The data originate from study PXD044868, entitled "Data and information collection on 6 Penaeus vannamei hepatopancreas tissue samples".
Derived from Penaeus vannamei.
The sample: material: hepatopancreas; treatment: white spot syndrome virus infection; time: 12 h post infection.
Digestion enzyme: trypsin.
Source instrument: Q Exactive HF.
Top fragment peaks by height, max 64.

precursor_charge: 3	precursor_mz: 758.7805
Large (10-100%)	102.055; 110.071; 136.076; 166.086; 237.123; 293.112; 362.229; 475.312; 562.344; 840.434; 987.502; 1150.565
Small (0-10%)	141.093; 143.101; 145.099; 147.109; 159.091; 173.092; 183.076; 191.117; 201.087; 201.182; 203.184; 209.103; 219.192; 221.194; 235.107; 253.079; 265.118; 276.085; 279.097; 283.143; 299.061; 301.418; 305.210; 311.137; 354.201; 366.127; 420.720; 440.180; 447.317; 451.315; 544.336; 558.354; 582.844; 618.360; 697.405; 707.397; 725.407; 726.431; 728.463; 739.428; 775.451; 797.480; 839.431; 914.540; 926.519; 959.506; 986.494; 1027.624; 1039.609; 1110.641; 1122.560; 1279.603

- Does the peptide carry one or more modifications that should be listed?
  Reportable modification: yes; an iTRAQ 8-plex tag on the N-terminus and an iTRAQ 8-plex tag on K15.

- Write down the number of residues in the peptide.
  A total of 15 residues.

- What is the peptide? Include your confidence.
  (itraq8)-GPVIGWIHAIEAFQK(itraq8)
Estimated confidence: almost certain, 99%

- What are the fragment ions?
  102.055 (E immonium), 110.071 (H immonium), 159.091 (W immonium), 305.210 (intact tag), 362.229 (b1), 451.315 (y1), 558.354 (b3), 562.344 (y2-NH3), 582.844 (b8^2+), 618.360 (b9^2+), 728.463 (b5), 739.428 (b11^2+), 797.480 (y4), 914.540 (b6), 926.519 (y5), 1027.624 (b7), 1039.609 (y6), 1110.641 (y7)

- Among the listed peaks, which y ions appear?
  y1, y4, y5, y6 and y7.

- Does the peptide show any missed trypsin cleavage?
  No.

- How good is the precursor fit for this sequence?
  Theoretical m/z = 758.7788, thus error = +2.2 ppm.

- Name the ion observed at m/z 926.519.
  What appears at m/z 926.519 is y5, namely the last 5 residues (EAFQK), charge 1+.